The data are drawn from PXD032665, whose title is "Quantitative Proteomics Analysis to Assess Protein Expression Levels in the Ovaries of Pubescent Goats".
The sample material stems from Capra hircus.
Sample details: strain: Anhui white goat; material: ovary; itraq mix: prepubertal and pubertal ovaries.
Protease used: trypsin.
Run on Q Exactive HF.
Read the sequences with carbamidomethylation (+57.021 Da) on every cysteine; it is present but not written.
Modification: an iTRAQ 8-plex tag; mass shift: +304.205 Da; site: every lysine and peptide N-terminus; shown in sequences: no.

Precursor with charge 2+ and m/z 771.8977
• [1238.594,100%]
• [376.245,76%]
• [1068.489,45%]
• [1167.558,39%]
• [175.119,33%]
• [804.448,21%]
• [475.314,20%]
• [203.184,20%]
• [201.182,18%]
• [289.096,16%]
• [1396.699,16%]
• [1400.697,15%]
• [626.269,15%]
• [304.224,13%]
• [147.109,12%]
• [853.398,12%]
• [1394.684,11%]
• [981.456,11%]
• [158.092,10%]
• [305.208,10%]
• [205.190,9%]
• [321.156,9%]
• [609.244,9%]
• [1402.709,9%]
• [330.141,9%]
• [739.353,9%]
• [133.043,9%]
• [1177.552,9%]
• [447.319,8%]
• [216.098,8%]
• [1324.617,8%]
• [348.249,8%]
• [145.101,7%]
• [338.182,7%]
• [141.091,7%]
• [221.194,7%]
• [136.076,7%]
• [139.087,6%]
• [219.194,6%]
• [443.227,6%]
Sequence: AVSQNICQYR, firm, 99%
Theoretical neutral mass: 1541.7927 Da
Precursor mass error: -7.7 ppm
Share of listed intensity explained: 57%
Cleavages seen: 8 of 9
Precursor neutral mass: 1541.781 Da
What each peak is:
175.119,y1
338.182,y2
626.269,y4
739.353,y5
853.398,y6
981.456,y7
1068.489,y8
1167.558,y9
376.245,b1
475.314,b2
804.448,b5
158.092,y1-NH3
321.156,y2-NH3
609.244,y4-NH3
447.319,a2
216.098,internal-SQ
289.096,internal-CQ
330.141,internal-SQN
443.227,internal-SQNI
133.043,imm(C(cam))
136.076,imm(Y)